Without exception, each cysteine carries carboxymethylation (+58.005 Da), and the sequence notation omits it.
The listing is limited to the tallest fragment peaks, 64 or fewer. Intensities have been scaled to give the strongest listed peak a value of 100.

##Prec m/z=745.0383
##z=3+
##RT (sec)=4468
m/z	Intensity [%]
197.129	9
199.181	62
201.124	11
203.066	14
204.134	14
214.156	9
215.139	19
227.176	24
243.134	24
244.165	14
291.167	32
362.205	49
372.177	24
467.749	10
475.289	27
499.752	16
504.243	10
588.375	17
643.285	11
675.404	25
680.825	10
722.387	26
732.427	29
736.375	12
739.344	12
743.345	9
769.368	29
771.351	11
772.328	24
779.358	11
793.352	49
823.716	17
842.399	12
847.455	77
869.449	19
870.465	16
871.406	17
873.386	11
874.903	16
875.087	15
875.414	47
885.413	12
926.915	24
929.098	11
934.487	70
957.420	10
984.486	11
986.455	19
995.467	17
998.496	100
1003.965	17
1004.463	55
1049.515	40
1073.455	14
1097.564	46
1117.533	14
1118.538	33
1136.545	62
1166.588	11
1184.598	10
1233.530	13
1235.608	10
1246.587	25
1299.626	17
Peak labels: {"a2": 199.181, "int(SL)": 201.124, "int(SD)": 203.066, "y2": 204.134, "int(LE-CO)": 215.139, "b2": 227.176, "int(LE)": 243.134, "y3": 291.167, "y4": 362.205, "y10++": 467.749, "y5": 475.289, "b9++": 499.752, "y6": 588.375, "y7": 675.404, "b7": 722.387, "y8": 732.427, "b15-NH3++": 771.351, "y9": 847.455, "b8": 869.449, "b17-NH3++": 871.406, "y10": 934.487, "y20-NH3++": 995.467, "b9": 998.496, "y20++": 1003.965, "y11": 1049.515, "b10": 1097.564, "y12-H2O": 1118.538, "y12": 1136.545, "b11-H2O": 1166.588, "b11": 1184.598, "y13": 1235.608, "b12": 1299.626}
Possible sequences: {"LLEASHAFEVSDSN(deam)GSLIASGK": "99%"}
Modifications: deamidation on N14 | Chemical formula: C96H153N25O36 | Calculated mass: 2232.0910 Da | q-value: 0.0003 | Order not shown by the fragments: E3-A7, G21-K22

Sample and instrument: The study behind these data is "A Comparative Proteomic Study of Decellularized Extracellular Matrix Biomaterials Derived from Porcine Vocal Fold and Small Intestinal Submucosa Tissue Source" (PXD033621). Species of origin: Sus scrofa. Sample conditions: material: vocal fold; treatment: decellularized. Proteins were subjected to digestion with trypsin. Instrument: Orbitrap Fusion.